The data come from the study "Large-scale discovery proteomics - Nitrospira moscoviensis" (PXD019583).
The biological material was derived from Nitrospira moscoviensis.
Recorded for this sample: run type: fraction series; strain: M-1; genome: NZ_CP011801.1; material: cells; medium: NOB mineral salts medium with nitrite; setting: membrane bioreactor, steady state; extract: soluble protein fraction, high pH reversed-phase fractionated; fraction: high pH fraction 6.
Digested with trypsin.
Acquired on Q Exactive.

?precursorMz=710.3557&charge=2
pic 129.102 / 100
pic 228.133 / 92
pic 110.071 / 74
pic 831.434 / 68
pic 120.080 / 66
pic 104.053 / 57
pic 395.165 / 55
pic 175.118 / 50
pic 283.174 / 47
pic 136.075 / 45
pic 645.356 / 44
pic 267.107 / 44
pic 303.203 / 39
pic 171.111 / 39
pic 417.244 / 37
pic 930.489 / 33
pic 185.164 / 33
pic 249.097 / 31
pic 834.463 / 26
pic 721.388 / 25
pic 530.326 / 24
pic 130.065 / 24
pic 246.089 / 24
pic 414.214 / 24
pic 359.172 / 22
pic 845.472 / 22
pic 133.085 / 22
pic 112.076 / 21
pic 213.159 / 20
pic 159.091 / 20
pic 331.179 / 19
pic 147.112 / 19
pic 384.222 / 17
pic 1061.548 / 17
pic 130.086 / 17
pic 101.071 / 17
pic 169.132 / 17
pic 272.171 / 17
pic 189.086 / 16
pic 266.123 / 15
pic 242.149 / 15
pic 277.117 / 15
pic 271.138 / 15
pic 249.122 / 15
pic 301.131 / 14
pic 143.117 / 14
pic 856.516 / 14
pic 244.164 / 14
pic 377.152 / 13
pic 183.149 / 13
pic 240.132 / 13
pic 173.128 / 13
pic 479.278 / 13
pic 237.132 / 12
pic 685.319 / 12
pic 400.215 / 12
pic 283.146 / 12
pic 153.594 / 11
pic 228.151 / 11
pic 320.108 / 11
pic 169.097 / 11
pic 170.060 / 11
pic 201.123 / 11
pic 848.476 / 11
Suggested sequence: LGGMMVWDLNK[Formyl]K 90%
Molecular formula: C63H102N16O17S2; Intensity explained: 43%; Precursor neutral mass: 1418.697 Da; Order taken from the database: L1-G2
Annotated peaks: 104.053 immonium M | 129.102 y1-H2O | 130.086 y1-NH3 | 143.117 a2 | 147.112 y1 | 159.091 immonium W | 171.111 b2 | 228.133 b3 | 246.089 int. GGM | 303.203 y2 | 320.108 int. GMM | 331.179 a4 | 359.172 b4 | 384.222 int. LNK[Formyl] | 400.215 y3-NH3 | 417.244 y3 | 530.326 y4 | 645.356 y5 | 831.434 y6 | 930.489 y7 | 1061.548 y8